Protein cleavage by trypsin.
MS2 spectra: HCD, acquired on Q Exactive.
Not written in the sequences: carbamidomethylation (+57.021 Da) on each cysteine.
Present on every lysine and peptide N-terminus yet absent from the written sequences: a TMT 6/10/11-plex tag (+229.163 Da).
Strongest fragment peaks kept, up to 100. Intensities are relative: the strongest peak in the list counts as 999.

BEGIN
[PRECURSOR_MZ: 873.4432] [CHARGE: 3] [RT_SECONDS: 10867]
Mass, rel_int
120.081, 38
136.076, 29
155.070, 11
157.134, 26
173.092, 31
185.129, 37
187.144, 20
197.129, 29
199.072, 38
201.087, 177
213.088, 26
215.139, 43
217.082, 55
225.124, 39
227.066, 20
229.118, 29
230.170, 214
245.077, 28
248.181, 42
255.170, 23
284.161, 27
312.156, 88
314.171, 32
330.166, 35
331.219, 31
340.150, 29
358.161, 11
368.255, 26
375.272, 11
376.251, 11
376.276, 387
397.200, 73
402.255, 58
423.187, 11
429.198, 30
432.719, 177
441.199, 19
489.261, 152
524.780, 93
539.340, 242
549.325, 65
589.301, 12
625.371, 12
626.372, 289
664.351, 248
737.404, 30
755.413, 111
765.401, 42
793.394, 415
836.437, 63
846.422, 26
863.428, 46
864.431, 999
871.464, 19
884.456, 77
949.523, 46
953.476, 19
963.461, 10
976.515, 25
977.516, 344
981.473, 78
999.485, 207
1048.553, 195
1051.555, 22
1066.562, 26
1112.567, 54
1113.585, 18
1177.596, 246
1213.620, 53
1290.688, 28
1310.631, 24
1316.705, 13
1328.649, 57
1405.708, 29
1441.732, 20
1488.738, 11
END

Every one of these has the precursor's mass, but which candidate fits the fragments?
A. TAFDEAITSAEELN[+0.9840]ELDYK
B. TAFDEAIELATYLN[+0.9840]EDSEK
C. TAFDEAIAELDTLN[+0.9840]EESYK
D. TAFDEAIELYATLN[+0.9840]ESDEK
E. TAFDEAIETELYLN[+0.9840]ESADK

C
Matching b and y ions: 9 for A, 10 for B, 21 for C, 8 for D and 8 for E.

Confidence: secure
Assigned peaks:
120.081	immonium F
136.076	immonium Y
157.134	int AI-CO
173.092	int EA-CO
185.129	int AI
187.144	int TL-CO
197.129	int TL-H2O
199.072	int DT-H2O
201.087	int EA
215.139	int TL
217.082	int DT
227.066	int DE-H2O
229.118	int LD
230.170	cleaved tag
245.077	int DE
312.156	int LDT-H2O
314.171	int EAI
330.166	int LDT
331.219	b1
340.150	int ELD-H2O
358.161	int ELD
376.276	y1
402.255	b2
429.198	int DEAI
539.340	y2
549.325	b3
626.372	y3
664.351	b4
737.404	y4-H2O
755.413	y4
765.401	a5
793.394	b5
836.437	a6
846.422	b6-H2O
864.431	b6
884.456	y5
949.523	a7
977.516	b7
981.473	y6-H2O
999.485	y6
1048.553	b8
1112.567	y7
1177.596	b9
1213.620	y8
1290.688	b10
1310.631	y9-H2O
1328.649	y9
1405.708	b11
1441.732	y10
1488.738	b12-H2O